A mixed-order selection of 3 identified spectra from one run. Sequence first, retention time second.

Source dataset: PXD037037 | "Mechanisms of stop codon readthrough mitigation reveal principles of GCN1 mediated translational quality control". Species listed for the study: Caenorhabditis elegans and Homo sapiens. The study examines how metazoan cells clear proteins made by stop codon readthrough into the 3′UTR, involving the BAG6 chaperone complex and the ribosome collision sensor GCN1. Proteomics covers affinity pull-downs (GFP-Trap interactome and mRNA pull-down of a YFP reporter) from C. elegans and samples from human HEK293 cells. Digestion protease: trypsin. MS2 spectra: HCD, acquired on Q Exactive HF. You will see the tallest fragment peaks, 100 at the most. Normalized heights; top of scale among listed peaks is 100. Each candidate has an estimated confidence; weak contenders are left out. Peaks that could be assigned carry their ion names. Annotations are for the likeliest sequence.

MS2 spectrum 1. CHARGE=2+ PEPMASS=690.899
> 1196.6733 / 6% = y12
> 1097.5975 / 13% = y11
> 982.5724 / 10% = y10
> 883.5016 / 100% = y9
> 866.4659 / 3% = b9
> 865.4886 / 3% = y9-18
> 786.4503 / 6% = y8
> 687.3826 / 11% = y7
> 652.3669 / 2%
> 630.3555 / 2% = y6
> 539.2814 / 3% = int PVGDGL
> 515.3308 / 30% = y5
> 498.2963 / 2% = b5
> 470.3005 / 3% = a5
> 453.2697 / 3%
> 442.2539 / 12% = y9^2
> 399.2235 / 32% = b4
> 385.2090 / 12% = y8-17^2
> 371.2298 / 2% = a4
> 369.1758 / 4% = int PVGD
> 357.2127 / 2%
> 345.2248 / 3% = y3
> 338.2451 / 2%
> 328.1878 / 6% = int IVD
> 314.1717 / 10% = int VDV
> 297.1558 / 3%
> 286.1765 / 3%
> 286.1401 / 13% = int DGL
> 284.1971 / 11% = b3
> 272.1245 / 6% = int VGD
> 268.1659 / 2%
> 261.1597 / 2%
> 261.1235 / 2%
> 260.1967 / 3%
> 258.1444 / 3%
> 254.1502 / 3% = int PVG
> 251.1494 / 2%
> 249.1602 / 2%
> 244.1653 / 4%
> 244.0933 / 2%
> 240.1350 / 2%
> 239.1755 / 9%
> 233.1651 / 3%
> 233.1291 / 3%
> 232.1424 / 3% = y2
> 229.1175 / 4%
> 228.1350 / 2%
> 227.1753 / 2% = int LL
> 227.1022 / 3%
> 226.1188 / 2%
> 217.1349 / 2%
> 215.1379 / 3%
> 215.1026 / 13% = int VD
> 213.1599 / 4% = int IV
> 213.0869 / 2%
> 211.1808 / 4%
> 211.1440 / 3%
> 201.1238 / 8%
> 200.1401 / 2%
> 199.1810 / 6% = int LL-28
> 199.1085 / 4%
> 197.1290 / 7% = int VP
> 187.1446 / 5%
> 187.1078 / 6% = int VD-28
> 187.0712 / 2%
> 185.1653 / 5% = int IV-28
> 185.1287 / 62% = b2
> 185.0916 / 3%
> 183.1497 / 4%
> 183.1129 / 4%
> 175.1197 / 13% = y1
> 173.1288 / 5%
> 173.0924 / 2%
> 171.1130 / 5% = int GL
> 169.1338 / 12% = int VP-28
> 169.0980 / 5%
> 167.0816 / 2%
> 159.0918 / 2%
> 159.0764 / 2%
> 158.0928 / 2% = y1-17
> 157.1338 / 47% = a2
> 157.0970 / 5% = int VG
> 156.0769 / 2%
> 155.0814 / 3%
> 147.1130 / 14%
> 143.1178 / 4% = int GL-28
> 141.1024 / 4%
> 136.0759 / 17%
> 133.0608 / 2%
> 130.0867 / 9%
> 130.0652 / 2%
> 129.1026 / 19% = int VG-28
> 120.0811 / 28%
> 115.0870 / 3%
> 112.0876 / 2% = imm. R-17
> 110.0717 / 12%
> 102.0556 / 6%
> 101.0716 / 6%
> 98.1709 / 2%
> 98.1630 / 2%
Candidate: AIVDVPVGDGLLGR [99%]
RT: 139.9 min

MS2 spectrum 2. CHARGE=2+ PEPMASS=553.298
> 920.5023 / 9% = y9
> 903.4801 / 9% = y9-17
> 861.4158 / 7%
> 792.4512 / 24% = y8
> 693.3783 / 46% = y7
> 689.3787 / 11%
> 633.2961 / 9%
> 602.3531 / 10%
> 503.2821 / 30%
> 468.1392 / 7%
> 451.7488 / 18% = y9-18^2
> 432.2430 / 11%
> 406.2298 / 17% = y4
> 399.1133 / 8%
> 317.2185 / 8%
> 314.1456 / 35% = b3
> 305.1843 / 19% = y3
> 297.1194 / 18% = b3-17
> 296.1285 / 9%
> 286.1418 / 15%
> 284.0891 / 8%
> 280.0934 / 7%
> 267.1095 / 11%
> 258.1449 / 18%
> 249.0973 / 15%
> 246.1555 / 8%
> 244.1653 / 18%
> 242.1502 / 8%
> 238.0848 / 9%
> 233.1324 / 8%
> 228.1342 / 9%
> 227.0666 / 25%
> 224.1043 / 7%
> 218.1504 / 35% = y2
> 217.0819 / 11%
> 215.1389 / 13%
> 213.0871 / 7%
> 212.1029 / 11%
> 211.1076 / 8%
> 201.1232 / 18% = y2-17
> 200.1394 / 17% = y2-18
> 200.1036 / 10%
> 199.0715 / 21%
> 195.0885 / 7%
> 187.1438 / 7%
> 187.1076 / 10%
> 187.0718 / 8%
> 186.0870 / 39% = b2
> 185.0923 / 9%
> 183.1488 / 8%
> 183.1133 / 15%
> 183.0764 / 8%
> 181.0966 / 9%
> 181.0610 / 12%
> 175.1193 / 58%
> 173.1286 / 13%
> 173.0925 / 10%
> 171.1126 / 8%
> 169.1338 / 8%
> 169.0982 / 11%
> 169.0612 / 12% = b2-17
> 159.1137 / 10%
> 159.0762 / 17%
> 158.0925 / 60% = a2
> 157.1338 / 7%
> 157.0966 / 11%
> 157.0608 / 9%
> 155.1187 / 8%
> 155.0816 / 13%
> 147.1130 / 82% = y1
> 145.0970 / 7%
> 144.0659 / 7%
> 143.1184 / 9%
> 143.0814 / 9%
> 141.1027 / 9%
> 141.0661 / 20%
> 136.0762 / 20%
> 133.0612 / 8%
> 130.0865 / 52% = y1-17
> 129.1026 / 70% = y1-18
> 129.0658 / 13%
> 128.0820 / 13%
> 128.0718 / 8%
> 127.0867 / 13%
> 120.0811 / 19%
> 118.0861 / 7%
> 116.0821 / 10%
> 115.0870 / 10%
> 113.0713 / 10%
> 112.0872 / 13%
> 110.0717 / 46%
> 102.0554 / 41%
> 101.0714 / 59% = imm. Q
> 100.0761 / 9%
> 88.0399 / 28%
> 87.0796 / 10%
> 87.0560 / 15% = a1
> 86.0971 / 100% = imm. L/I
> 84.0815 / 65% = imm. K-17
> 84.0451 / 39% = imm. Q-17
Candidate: NAQVSSLTSAK [99%]
RT: 37.8 min

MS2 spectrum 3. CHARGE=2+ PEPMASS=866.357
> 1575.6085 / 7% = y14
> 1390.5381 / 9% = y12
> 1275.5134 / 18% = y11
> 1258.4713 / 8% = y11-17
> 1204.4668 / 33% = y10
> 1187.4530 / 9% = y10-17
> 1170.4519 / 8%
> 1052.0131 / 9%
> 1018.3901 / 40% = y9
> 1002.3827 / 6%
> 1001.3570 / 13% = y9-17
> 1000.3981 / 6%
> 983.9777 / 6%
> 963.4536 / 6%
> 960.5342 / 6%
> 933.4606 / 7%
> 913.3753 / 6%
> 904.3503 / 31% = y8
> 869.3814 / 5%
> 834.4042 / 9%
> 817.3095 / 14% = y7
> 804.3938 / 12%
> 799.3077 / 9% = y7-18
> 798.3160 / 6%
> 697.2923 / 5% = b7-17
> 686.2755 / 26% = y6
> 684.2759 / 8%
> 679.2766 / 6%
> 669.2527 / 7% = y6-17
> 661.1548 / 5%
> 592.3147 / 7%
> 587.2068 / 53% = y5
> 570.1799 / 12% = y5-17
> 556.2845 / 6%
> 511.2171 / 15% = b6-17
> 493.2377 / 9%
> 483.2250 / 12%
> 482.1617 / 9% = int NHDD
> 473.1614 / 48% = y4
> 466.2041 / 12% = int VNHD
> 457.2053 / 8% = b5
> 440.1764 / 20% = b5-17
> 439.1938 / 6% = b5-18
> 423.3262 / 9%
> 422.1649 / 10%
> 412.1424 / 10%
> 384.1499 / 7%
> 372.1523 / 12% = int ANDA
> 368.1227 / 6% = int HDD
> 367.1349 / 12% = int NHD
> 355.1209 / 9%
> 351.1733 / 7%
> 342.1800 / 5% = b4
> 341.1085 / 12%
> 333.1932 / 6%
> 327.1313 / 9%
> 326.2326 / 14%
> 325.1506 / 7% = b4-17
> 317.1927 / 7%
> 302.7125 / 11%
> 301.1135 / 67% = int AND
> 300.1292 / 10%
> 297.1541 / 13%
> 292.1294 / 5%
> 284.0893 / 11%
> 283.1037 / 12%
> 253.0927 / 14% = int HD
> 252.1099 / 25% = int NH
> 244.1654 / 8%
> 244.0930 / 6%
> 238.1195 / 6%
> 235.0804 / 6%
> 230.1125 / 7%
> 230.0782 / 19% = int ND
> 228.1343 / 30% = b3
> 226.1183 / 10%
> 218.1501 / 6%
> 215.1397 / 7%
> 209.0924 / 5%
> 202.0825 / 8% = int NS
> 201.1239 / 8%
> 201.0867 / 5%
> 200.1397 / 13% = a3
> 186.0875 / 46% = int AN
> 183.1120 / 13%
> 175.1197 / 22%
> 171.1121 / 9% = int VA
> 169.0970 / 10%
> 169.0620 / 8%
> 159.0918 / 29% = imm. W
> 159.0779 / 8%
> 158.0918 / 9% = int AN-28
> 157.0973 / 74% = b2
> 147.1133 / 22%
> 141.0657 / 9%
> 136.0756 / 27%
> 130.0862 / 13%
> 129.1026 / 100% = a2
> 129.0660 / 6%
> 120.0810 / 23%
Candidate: GVANDAWNSMVNHDDS [99%]
RT: 95.9 min